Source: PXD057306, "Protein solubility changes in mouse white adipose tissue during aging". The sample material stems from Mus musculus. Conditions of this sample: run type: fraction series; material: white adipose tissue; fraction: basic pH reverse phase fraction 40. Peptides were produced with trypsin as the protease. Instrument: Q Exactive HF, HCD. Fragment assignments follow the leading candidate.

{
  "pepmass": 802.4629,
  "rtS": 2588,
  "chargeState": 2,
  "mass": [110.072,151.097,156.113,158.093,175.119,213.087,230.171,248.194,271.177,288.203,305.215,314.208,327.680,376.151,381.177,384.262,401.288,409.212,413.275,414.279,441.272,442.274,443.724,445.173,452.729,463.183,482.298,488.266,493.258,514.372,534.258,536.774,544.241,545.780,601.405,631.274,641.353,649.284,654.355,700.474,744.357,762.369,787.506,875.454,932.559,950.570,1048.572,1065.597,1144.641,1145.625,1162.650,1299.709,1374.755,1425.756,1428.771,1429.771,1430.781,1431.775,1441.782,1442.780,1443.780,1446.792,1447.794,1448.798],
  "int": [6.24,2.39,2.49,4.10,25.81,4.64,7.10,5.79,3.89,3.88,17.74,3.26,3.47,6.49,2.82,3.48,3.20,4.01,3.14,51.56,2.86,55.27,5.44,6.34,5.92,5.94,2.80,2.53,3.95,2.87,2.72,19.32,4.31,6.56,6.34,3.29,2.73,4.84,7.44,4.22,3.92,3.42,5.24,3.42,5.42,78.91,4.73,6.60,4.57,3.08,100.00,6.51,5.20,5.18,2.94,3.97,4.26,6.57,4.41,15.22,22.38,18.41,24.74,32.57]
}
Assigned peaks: imm(H) (110.072), y1-NH3 (158.093), y1 (175.119), PD internal (213.087), y2-NH3 (271.177), y2 (288.203), whole tag (305.215), SLL internal (314.208), PDY internal (376.151), y3-NH3 (384.262), y3 (401.288), VSLL internal (413.275), a1 (414.279), b1 (442.274), b5-H2O 2+ (443.724), b5 2+ (452.729), PDYS internal (463.183), b6-H2O 2+ (493.258), y4 (514.372), b7-H2O 2+ (536.774), b7 2+ (545.780), y5 (601.405), PDYSVS internal (649.284), b3 (654.355), y6 (700.474), y7 (787.506), y8-H2O (932.559), y8 (950.570), y9-NH3 (1048.572), y9 (1065.597), y10-H2O (1144.641), y10-NH3 (1145.625), y10 (1162.650)
Putative peptide: [TMTpro]-HPDYSVSLLLR, high, 99%
Chemical formula: C67[13C]7H119N17[15N]2O20 | Backbone bonds with an ion: 10 of 10 | Source protein: Albumin (Alb, P07724) | Neutral mass: 1602.911 Da